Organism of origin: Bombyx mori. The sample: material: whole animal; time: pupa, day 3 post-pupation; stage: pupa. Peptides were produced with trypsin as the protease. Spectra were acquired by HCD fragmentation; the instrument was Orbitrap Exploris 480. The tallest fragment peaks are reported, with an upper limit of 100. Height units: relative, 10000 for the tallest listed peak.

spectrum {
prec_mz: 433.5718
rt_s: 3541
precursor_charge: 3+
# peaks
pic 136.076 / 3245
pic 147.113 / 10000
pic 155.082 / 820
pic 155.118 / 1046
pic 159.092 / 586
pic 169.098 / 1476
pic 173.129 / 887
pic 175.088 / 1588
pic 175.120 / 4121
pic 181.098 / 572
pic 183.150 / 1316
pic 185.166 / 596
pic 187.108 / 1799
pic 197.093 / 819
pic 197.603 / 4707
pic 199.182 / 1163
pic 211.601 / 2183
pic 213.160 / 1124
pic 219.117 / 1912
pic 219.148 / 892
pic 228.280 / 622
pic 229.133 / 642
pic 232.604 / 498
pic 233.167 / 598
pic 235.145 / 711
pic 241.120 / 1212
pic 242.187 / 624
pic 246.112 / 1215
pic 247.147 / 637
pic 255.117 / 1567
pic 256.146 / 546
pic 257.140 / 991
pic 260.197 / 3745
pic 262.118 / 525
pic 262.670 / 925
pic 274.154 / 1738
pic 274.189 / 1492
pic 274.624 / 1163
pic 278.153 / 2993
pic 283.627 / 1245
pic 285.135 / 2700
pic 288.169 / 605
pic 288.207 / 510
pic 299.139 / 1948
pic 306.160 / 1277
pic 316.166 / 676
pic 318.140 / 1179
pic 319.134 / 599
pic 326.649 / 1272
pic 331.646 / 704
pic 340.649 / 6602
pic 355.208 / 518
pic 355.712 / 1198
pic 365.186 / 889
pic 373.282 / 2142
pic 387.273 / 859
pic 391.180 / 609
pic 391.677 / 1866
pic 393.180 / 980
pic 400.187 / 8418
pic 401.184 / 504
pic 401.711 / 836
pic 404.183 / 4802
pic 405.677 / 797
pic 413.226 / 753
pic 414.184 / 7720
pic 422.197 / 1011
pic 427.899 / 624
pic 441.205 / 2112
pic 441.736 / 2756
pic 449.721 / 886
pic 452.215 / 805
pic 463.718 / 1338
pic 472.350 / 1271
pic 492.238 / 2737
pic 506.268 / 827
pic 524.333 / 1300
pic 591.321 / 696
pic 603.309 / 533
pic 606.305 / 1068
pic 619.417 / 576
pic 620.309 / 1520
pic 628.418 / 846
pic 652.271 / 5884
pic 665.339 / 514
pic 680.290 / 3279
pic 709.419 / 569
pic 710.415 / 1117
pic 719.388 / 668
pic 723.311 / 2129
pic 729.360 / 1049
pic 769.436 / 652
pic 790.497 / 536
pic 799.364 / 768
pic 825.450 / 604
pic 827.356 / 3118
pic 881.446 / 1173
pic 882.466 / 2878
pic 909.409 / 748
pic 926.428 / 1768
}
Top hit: HFHSGNFVLLK 0.99
PTMs: none
Theoretical neutral mass: 1297.6931 Da
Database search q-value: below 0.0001
Source protein: Uncharacterized protein (101738996, A0A8R2ALQ8)
Protein positions: 117-127
Taxon: Bombyx mori
Annotation: 147.113 -> y1 | 211.601 -> b3(2+) | 242.187 -> y2-H2O | 246.112 -> b4-H2O(2+) | 255.117 -> b4(2+) | 257.140 -> a2 | 260.197 -> y2 | 274.624 -> b5-H2O(2+) | 283.627 -> b5(2+) | 285.135 -> b2 | 331.646 -> b6-H2O(2+) | 340.649 -> b6(2+) | 373.282 -> y3 | 404.183 -> b3-H2O | 414.184 -> b7(2+) | 422.197 -> b3 | 427.899 -> prec-NH3(3+) | 463.718 -> b8(2+) | 472.350 -> y4 | 619.417 -> y5 | 680.290 -> b6 | 799.364 -> a7 | 827.356 -> b7 | 909.409 -> b8-NH3 | 926.428 -> b8